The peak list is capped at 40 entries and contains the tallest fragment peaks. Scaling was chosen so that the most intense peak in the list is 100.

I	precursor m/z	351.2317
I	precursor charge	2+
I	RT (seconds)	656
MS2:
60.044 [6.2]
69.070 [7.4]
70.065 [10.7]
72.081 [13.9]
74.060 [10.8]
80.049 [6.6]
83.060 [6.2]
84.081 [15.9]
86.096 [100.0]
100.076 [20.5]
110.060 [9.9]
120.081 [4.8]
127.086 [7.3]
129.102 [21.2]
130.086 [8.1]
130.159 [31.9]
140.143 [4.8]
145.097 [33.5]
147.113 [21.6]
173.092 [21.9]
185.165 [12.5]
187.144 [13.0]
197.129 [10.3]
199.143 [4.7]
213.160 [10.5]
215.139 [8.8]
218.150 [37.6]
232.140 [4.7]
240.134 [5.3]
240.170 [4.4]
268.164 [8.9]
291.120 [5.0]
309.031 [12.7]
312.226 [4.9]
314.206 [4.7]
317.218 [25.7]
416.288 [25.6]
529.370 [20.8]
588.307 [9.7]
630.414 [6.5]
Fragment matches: {"147.113": "y1", "218.150": "y2", "317.218": "y3", "416.288": "y4", "529.370": "y5", "630.414": "y6", "173.092": "b2", "129.102": "y1-H2O", "130.086": "y1-NH3", "268.164": "b3-H2O", "145.097": "a2", "185.165": "internal-IV-CO", "187.144": "internal-TI-CO", "197.129": "internal-TI-H2O", "199.143": "internal-VV", "213.160": "internal-IV", "215.139": "internal-TI", "312.226": "internal-IVV", "314.206": "internal-TIV", "72.081": "immonium V", "74.060": "immonium T", "84.081": "immonium K-NH3", "86.096": "immonium L/I"}
Peptide candidates:
- ATIVVAK (99%)
PTMs: none | Calculated monoisotopic mass: 700.4483 Da | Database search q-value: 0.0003

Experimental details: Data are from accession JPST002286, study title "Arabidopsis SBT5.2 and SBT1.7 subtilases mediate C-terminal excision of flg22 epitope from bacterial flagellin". Sample conditions: organism: Arabidopsis thaliana; strain: Columbia; material: native 2D gel piece of submerged culture medium; genotype: wild type; medium: B5 liquid medium with 1% sucrose; extract: in-gel Lys-C/trypsin digest. Protease used: trypsin. Mass spectrometer: Q Exactive. Fragmentation method: HCD.